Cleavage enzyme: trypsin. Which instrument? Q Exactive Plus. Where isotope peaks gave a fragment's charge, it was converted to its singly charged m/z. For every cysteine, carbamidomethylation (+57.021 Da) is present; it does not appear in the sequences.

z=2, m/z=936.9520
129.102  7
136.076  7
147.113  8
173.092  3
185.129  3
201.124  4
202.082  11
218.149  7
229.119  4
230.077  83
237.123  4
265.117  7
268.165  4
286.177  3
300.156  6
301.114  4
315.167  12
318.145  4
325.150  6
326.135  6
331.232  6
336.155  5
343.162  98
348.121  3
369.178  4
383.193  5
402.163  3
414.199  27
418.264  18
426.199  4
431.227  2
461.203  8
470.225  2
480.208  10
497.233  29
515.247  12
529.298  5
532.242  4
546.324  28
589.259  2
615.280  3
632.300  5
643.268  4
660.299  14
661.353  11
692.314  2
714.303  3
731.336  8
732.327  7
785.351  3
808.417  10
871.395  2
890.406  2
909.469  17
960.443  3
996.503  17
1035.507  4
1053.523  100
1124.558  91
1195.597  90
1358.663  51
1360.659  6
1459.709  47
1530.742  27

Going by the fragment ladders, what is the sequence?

The precursor sits at m/z 936.9520 with charge 2+, so the neutral mass is 1871.889 Da.

y series, read from the C-terminus, starting from water plus a proton (19.018):
y1 147.113: +128.095 = K
y2 218.149: +71.036 = A
y3 331.232: +113.083 = L/I
y4 418.264: +87.032 = S
y5 546.324: +128.060 = Q
y6 661.353: +115.029 = D
y7 808.417: +147.064 = F
y8 909.469: +101.052 = T
y9 996.503: +87.034 = S
y10 1053.523: +57.020 = G
y11 1124.558: +71.035 = A
y12 1195.597: +71.039 = A
y13 1358.663: +163.066 = Y
y14 1459.709: +101.046 = T
y15 1530.742: +71.033 = A
How far from the last y ion to MH+? 342.15 = a stretch of undetermined residues

Reading from the N-terminal end, the b series starts at a proton (1.007):
b2 230.077: +229.070 = a gap that fits D + N (order open)
b3 343.162: +113.085 = L/I
b4 414.199: +71.037 = A
b5 515.247: +101.048 = T

From these steps alone: [gap 229.070]LATYAAGSTFDQSLAK. Each L may be isoleucine.

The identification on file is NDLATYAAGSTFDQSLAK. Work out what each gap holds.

229.070 = ND (calculated 229.070)
Whole peptide: calculated 1871.890 Da, measured 1871.889.

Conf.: very strong
Annotation:
  129.102 y1-H2O
  136.076 imm Y
  147.113 y1
  173.092 internal-AT
  185.129 internal-LA
  201.124 y2-NH3
  202.082 a2
  218.149 y2
  229.119 internal-DL
  230.077 b2
  237.123 internal-TY-CO
  265.117 internal-TY
  268.165 internal-LAT-H2O
  286.177 internal-LAT
  300.156 internal-DLA
  315.167 a3
  318.145 internal-ATY-H2O
  325.150 b3-H2O
  326.135 b3-NH3
  331.232 y3
  336.155 internal-ATY
  343.162 b3
  414.199 b4
  418.264 y4
  497.233 b5-H2O
  515.247 b5
  529.298 y5-NH3
  546.324 y5
  660.299 b6-H2O
  661.353 y6
  731.336 b7-H2O
  732.327 b7-NH3
  808.417 y7
  909.469 y8
  996.503 y9
  1035.507 y10-H2O
  1053.523 y10
  1124.558 y11
  1195.597 y12
  1358.663 y13
  1459.709 y14
  1530.742 y15